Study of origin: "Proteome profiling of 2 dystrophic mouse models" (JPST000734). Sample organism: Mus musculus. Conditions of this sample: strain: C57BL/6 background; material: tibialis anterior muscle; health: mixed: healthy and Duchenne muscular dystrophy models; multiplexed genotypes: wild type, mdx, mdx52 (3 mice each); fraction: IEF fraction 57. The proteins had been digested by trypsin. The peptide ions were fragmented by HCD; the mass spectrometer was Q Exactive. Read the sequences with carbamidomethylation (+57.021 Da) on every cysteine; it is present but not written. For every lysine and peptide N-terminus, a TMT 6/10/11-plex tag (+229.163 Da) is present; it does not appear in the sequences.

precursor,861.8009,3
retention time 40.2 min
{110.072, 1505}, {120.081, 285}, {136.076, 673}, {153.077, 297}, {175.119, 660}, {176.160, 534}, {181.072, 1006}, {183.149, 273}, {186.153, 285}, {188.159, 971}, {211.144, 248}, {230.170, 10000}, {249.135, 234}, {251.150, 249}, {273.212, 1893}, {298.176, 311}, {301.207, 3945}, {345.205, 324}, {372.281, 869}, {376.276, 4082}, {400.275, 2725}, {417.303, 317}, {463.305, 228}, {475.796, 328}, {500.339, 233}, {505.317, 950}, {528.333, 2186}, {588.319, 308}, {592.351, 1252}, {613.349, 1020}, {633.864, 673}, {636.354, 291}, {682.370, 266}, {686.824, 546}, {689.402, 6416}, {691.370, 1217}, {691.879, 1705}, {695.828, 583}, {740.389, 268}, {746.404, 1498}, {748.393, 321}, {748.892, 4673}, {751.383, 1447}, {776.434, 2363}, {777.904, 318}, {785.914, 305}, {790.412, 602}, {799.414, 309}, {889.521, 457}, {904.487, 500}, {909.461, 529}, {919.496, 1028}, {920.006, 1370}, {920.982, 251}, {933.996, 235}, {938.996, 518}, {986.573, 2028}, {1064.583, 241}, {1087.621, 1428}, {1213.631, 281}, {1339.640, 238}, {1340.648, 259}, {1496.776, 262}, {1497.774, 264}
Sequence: AVQW[+31.9898]YKDDTPLSPSEK
How sure: very likely
PTMs: dioxidation on W4 | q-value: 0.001 | Taxon: Mus musculus | Measured neutral mass: 2582.381 Da
Matched peaks:
y1 +K 376.276
y2 +E 505.317
y3 +S 592.351
y4 +P 689.402
y4++ 345.205
y5 +S 776.434
y6 +L 889.521
y7 +P 986.573
y8 +T 1087.621
y12++ 919.496
b1 +A 301.207
b2 +V 400.275
b3 +Q 528.333
b4 +W[+31.9898] 746.404
b5 +Y 909.461
b6++ +K 633.864
b8 +DD 1496.776
b8++ 748.892
b9++ +T 799.414
b11++ +PL 904.487
b7-H2O++ 682.370
b9-H2O++ 790.412
b12-H2O++ 938.996
a1 273.212
a2 372.281
a3 500.339
int. PL-CO 183.149
int. PL 211.144
int. PLS 298.176
int. KDD 588.319
int. YKD 636.354
int. YKDD 751.383
imm Y 136.076
intact tag 230.170
b8 M+1 1497.774